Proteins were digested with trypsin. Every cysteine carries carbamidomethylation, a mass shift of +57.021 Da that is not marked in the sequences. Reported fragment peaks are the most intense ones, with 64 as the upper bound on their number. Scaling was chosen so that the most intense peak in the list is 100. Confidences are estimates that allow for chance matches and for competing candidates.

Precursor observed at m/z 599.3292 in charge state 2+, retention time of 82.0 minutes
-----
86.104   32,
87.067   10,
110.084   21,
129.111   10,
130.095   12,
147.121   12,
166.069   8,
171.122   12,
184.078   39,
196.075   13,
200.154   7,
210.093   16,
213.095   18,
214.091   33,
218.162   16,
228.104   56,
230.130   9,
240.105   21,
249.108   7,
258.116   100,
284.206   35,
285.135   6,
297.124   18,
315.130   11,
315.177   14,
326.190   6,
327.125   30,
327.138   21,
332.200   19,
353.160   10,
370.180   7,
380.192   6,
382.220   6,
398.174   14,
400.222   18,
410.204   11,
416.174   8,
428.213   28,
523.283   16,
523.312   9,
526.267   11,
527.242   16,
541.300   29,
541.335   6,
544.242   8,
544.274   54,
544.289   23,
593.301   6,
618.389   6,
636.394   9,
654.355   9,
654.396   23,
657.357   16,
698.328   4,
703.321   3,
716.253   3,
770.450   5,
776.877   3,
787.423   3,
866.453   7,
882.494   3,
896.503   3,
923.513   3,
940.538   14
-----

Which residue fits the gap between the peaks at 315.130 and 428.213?
The gap equals 113.083 and corresponds to leucine or isoleucine (L/I), which has a residue mass of 113.084.

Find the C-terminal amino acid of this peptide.
Lysine (K)

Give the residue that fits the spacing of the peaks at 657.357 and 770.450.
Here the gap is 113.093, a match for leucine or isoleucine (L/I) with its residue mass of 113.084.

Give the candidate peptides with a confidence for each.
EQGLLISYFK, firm

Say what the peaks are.
- b3-H2O, 297.124
- b3, 315.130
- b4-H2O, 410.204
- b4, 428.213
- b5-H2O, 523.283
- y4-H2O, 526.267
- y4-NH3, 527.242
- b5, 541.300
- y4, 544.274
- y5, 657.357
- y6, 770.450
- y8-NH3, 923.513
- y8, 940.538

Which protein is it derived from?
Polyprenyl synthetase (B0X56_09000, A0ABD6QUJ9, Helicobacter pylori), residues 240 to 249; it is shared, with other genes numbering 23.